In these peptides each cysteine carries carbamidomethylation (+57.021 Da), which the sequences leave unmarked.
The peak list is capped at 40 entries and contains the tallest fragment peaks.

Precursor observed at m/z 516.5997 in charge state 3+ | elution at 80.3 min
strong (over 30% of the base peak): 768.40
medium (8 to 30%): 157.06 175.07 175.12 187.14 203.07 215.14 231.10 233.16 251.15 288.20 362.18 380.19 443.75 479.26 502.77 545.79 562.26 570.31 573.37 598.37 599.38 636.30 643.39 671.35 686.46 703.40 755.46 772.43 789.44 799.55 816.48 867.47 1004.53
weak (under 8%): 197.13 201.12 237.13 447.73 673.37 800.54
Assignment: SDVQ(deam)IHVPTFTFR, 99%
Mods: deamidation on Q4
Molecular formula: C71H106N18O21
Calculated monoisotopic mass: 1546.7780 Da
Explained intensity: 45%
Bond coverage: 7 of 12
Protein: Interferon-inducible double-stranded RNA-dependent protein kinase activator A (PRKRA, O75569)
Location: 57-69
Precursor neutral mass: 1546.777 Da
Fragment matches:
mz,ion
175.07,a2
175.12,y1
203.07,b2
380.19,int(Q(deam)IH)
479.26,int(VQ(deam)IH)
502.77,y8++
570.31,y4
671.35,y5
673.37,y11++
768.40,y6
867.47,y7
1004.53,y8

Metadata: The biological source of the sample is Homo sapiens. Sample conditions: strain: NB4; material: cells; medium: RPMI-1640; method: label-free nanoLC-MS/MS, Q Exactive, Top10 HCD. The digest was prepared with trypsin. Fragmentation used: HCD.